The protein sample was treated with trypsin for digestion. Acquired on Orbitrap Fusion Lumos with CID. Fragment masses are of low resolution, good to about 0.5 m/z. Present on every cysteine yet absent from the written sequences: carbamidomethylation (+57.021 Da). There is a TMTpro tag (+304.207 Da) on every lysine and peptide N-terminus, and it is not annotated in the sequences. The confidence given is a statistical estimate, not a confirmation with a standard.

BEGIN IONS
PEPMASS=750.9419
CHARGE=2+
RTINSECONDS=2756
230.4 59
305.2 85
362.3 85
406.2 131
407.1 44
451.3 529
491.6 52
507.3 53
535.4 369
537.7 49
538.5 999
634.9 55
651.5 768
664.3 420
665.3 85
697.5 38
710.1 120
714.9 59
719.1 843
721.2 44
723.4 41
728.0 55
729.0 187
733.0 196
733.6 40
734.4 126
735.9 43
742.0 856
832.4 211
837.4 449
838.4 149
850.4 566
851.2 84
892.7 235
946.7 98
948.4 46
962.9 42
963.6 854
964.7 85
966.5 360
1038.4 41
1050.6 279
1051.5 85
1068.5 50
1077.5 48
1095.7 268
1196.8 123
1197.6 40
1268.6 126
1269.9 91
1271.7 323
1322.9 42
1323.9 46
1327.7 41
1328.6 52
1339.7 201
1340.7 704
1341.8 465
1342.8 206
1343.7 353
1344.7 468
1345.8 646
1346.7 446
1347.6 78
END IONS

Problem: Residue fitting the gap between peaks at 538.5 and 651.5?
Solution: With a residue mass of 113.1, leucine or isoleucine (L/I) matches the gap of 113.0.

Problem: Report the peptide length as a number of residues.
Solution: Number of residues: 8.

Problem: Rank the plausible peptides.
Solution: TEESVISK (confidence 99%)

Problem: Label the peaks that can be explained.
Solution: 406.2 b1+; 407.1 b1+ isotope; 451.3 y1+; 507.3 a2+; 535.4 b2+; 538.5 y2+; 651.5 y3+; 664.3 b3+; 665.3 b3+ isotope; 723.4 a4+; 742.0 precursor-H2O++; 832.4 b5-H2O+; 837.4 y5+; 838.4 y5+ isotope; 850.4 b5+; 851.2 b5+ isotope; 948.4 y6-H2O+; 963.6 b6+; 964.7 b6+ isotope; 966.5 y6+; 1050.6 b7+; 1051.5 b7+ isotope; 1077.5 y7-H2O+; 1095.7 y7+

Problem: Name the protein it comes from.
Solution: Glomulin (GLMN, Q92990), residues 327 to 334.

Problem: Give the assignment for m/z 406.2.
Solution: The peak at m/z 406.2 is the ion b1+, which here means the first residue (T), charge 1+.

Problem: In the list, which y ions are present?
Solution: y1, y2, y3, y5, y6 and y7.